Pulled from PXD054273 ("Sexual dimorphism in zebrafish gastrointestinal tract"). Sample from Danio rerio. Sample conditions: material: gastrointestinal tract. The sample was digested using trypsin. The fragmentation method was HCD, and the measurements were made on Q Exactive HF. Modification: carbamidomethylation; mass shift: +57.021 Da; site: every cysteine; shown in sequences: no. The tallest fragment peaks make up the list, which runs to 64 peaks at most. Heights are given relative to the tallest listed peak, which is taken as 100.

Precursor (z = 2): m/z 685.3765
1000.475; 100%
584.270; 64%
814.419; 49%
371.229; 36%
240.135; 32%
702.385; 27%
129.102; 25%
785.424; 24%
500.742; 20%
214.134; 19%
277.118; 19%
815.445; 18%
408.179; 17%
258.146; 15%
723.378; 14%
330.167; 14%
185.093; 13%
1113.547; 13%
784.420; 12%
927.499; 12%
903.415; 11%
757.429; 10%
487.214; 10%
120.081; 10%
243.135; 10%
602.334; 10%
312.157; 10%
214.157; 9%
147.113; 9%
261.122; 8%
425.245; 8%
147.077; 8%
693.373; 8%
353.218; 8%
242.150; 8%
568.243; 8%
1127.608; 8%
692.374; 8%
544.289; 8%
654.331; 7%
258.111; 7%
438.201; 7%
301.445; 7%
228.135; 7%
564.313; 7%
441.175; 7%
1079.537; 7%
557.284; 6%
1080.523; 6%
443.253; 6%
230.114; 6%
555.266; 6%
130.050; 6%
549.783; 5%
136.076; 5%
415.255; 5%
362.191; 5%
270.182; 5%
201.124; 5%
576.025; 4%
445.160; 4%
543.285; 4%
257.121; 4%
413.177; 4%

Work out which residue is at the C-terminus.
Lysine [K].

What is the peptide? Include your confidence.
IESILPDGQNRK 0.99

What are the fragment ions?
  147.113 y1
  602.334 y5
  814.419 y7
  927.499 y8
  564.313 y10^2+
  243.135 b2
  330.167 b3
  443.253 b4
  129.102 y1-H2O
  312.157 b3-H2O
  425.245 b4-H2O
  415.255 a4

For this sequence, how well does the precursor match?
Against the calculated m/z of 685.3753, the error is +1.7 ppm.

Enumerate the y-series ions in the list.
y1, y5, y7, y8 and y10.